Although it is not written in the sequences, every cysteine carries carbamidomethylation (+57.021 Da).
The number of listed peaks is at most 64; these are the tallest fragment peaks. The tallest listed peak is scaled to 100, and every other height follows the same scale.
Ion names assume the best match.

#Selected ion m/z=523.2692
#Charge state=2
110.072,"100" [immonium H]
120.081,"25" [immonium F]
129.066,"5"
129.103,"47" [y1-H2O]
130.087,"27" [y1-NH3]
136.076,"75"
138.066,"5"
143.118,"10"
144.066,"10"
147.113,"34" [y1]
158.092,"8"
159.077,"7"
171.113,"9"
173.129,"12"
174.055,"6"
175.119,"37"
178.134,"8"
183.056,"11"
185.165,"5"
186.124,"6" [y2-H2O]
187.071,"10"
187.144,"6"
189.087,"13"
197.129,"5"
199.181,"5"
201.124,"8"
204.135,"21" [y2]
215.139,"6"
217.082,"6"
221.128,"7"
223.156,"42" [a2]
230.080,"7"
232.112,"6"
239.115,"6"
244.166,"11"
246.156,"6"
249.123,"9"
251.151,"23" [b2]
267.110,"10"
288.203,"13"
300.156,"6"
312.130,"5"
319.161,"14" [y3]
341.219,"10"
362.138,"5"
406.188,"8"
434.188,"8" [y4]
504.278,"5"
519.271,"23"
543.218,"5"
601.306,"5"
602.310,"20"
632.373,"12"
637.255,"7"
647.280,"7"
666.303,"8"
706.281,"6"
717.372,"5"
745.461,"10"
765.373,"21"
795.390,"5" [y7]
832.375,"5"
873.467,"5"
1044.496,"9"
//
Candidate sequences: {"HITFIDN(+0.98)GK": 0.99}
Chemical formula: C47H72N12O15
Share of listed intensity explained: 40%
Residues whose order the peaks leave open: H1-I2, T3-I5

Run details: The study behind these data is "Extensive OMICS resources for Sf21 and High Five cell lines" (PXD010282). The study's record names Spodoptera frugiperda and Trichoplusia ni. The sample: strain: Sf21; material: cells; extract: tryptic peptides, high pH reversed-phase prefractionated; method: MaxQuant Andromeda peak list, HCD FTMS. The sample was digested using trypsin. The peak lists were processed by MaxQuant, which moves fragments of known charge to their 1+ m/z.